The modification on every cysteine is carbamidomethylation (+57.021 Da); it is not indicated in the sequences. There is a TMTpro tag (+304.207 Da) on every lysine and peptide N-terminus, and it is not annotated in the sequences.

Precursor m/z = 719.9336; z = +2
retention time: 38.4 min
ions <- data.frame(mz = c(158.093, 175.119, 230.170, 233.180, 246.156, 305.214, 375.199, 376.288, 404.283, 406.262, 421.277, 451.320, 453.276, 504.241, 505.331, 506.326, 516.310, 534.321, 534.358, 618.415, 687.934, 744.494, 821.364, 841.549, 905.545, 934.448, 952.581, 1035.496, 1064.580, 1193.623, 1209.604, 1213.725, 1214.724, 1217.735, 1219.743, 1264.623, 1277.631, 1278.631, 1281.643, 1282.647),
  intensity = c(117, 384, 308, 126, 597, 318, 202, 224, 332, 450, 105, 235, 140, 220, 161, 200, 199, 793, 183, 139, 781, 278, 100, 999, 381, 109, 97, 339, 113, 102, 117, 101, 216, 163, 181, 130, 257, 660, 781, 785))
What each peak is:
whole tag: 305.214
b1: 406.262
y5-CH4SO²⁺: 421.277
y1: 451.320
y5²⁺: 453.276
a2: 506.326
b2-H2O: 516.310
b2: 534.321
y2-CH4SO: 534.358
p-CH4SO²⁺: 687.934
y4-CH4SO: 744.494
y5-CH4SO: 841.549
y5: 905.545
Shortlist: {"TQPPLM[Oxidation]K": "90%"}
Modified residues: oxidation on M6; Calculated mass: 1437.8511 Da; Explained intensity: 42%; Backbone bonds with an ion: 3 of 6; Source protein: Actin-related protein 10 (ACTR10, Q9NZ32); Location: 404-410
Probable second peptide in the scan: VTLTSEEEAR, 2+, precursor 719.89. Ions: y1 175.119, y2 246.156, y3 375.199, y4 504.241, b2 505.331, b3 618.415, y7 821.364, y8 934.448, y9 1035.496, b7 1064.580, b8 1193.623

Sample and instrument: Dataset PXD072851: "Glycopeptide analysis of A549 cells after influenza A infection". Experimental condition: organism: Homo sapiens; influenza A virus; strain: A549; material: cells; fraction: F14. Cleavage enzyme: trypsin. Fragmentation was done with HCD.